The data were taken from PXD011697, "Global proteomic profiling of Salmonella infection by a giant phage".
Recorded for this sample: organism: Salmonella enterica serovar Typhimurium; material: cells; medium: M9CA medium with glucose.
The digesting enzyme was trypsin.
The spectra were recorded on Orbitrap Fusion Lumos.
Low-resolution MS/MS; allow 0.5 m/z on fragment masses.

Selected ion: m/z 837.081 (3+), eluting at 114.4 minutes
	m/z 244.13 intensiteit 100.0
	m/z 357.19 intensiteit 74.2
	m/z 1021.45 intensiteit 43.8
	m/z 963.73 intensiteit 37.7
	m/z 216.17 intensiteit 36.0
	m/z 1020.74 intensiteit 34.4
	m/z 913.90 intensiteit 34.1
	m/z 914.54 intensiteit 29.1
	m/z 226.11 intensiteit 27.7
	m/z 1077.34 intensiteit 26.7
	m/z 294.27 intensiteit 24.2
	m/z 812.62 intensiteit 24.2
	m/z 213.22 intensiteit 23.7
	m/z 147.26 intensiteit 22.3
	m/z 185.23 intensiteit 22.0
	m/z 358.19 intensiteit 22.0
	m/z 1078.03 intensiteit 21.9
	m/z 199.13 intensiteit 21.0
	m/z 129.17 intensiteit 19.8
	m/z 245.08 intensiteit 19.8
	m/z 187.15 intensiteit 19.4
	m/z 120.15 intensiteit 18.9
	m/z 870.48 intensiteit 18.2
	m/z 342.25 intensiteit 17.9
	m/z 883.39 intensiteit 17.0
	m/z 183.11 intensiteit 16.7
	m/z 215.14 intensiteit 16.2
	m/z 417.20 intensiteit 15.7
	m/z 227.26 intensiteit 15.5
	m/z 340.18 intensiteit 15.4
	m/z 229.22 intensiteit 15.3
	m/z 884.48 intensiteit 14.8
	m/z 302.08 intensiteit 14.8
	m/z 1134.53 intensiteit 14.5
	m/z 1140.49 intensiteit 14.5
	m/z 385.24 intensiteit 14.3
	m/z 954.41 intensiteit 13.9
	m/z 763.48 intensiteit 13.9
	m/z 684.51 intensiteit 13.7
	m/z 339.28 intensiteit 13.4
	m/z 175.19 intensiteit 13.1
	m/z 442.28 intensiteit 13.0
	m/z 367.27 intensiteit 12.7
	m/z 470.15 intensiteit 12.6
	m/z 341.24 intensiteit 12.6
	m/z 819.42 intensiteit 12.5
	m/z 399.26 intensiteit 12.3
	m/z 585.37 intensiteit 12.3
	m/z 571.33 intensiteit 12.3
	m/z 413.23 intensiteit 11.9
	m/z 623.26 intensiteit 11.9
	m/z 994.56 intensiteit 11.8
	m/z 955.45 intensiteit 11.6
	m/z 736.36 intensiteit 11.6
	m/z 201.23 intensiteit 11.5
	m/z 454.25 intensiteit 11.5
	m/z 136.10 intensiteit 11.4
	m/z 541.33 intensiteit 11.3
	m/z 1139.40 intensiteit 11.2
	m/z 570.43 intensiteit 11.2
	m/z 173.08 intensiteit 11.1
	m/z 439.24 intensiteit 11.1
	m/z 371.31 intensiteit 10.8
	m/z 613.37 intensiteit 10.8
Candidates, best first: no confident match